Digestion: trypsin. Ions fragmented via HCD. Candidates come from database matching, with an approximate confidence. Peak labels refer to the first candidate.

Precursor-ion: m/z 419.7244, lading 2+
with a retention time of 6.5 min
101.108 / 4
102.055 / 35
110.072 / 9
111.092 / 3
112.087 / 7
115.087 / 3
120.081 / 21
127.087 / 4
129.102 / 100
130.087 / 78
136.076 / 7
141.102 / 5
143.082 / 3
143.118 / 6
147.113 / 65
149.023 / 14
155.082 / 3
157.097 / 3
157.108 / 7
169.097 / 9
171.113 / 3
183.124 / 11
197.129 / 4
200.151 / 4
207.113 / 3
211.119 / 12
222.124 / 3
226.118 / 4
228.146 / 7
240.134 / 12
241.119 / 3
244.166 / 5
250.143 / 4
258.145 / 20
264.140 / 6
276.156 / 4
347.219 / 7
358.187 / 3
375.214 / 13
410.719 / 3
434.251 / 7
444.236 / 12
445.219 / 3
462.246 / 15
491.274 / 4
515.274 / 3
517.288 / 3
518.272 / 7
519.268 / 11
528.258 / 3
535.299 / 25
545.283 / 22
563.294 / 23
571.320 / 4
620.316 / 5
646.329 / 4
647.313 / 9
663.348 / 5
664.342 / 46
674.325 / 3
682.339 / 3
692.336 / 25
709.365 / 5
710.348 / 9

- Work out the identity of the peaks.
  y1 +K = 147.11, y2 +E = 276.16, y6 = 682.34, b2 +RA = 228.15, b3 +F = 375.21, b4 +S = 462.25, b5 +T = 563.29, b6 +E = 692.34, y1-H2O = 129.10, y1-NH3 = 130.09, y2-H2O = 258.15, b2-NH3 = 211.12, b3-NH3 = 358.19, b4-H2O = 444.24, b4-NH3 = 445.22, b5-H2O = 545.28, b6-H2O = 674.33, a2 = 200.15, a3 = 347.22, a4 = 434.25, a5 = 535.30, a6 = 664.34, precursor-H2O²⁺ = 410.72, imm(K) = 101.11, imm(E) = 102.06, imm(R-NH3) = 112.09, imm(F) = 120.08

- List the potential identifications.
  RAFSTEK, probability 99%

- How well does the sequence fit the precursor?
  Theoretical m/z = 419.7245, thus error = -0.3 ppm.